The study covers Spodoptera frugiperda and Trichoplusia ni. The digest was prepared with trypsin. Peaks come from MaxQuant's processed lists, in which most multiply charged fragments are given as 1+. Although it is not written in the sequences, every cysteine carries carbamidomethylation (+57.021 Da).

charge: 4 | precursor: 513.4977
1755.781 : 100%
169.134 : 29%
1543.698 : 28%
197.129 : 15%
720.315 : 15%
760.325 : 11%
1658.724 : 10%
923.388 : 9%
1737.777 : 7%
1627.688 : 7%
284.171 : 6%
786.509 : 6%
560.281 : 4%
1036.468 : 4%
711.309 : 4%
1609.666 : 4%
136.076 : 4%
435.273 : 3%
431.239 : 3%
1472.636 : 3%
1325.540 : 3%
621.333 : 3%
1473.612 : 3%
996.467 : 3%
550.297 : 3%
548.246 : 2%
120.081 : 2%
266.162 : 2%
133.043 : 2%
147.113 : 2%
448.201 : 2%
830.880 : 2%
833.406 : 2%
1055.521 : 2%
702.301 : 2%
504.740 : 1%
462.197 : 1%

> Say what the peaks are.
147.113: y1+, 284.171: y2+, 431.239: y3+, 560.281: y4+, 720.315: y5+, 833.406: y6+, 996.467: y7+, 1543.698: y11+, 1658.724: y12+, 1755.781: y13+, 197.129: b2+, 1055.521: b9+, 266.162: y2-H2O+, 702.301: y5-H2O+, 1737.777: y13-H2O+, 169.134: a2+, 548.246: int. DERF, 760.325: int. PDERFD, 120.081: Imm-F, 133.043: Imm-C(cam), 136.076: Imm-Y

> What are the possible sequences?
1. VPVPDERFDYLCEFHK: 99%

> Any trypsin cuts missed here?
Missed after R7; count 1.

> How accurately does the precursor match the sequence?
Compared with the calculated m/z (513.4977), the error amounts to -0.1 ppm.